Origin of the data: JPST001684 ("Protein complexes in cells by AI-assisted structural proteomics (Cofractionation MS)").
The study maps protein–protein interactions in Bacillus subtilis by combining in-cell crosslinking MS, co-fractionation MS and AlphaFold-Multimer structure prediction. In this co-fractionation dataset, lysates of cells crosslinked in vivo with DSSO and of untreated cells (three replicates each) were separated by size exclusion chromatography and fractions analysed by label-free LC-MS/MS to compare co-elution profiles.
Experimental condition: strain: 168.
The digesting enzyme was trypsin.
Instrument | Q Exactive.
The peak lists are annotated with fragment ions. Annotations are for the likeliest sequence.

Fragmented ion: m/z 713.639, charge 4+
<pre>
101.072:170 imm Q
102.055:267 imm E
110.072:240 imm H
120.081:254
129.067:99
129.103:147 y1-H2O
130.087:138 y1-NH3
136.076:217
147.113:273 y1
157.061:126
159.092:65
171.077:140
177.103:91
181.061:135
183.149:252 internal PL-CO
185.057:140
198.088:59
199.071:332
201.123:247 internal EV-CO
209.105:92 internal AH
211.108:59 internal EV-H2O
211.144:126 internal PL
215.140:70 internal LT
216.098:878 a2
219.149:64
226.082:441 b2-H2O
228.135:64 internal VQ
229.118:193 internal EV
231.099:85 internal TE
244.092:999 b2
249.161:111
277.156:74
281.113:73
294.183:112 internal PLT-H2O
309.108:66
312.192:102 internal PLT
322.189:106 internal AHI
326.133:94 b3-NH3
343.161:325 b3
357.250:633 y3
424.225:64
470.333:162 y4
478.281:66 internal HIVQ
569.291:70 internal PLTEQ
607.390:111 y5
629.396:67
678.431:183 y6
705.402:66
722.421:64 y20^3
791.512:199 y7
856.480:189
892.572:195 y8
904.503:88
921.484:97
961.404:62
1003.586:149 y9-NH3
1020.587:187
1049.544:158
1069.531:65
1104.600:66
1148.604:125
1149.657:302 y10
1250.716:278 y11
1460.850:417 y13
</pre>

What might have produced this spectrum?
{"NEVENTGVAHIVQPLTEQTLAHLPLK": 0.99}

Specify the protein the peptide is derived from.
Probable metallo-hydrolase YybB (yybB, P37502), residues 107 to 132.

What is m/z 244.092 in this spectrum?
mz=244.092; ion=b2; description=the first 2 residues (NE), charge 1+